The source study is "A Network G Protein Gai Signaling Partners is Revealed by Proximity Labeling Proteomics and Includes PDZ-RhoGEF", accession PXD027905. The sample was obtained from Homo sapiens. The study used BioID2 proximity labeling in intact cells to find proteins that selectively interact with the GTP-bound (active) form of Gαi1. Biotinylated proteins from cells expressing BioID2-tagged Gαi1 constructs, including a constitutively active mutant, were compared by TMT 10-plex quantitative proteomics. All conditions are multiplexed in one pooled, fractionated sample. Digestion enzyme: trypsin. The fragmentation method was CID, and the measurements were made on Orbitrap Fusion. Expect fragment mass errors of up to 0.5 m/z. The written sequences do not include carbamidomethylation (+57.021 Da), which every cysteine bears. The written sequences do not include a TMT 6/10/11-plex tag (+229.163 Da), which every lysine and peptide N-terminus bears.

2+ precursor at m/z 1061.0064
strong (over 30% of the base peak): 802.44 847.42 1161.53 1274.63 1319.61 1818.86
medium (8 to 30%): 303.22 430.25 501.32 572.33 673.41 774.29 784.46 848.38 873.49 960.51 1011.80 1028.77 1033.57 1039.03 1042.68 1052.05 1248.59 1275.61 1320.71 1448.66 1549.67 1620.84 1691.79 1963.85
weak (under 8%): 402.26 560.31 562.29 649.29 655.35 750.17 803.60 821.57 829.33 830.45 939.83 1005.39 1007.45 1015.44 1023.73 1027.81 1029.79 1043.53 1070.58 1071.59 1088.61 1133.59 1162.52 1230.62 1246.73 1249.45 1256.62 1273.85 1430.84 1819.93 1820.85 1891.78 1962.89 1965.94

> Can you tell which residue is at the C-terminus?
The residue is arginine (R).

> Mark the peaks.
303.22 y3
562.29 y6
649.29 y7
847.42 y9
960.51 y10
1088.61 y11
1248.59 y12
1319.61 y13
1448.66 y14
1549.67 y15
1620.84 y16
1691.79 y17
1820.85 y18
430.25 b2
501.32 b3
572.33 b4
673.41 b5
802.44 b6
873.49 b7
1033.57 b8
1161.53 b9
1274.63 b10
1818.86 b16
829.33 y9-H2O
830.45 y9-NH3
1070.58 y11-H2O
1230.62 y12-H2O
655.35 b5-H2O
784.46 b6-H2O
1015.44 b8-H2O
1256.62 b10-H2O
402.26 a2
1005.39 a8
1133.59 a9
1246.73 a10
1052.05 precursor-H2O++
803.60 b6 M+1
848.38 y9 M+1
1162.52 b9 M+1
1249.45 y12 M+1
1275.61 b10 M+1
1320.71 y13 M+1
1819.93 b16 M+1

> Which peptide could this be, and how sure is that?
AEAATEACQLPTSSGDAGR
Reliability: 99%
Competing matches: n/a

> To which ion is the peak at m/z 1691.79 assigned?
Identity of m/z 1691.79: y17 - the last 17 residues (AATEACQLPTSSGDAGR), charge 1+.

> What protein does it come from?
DCN1-like protein 3 (DCUN1D3, Q8IWE4), residues 59 to 77.

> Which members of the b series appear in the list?
b2, b3, b4, b5, b6, b7, b8, b9, b10 and b16.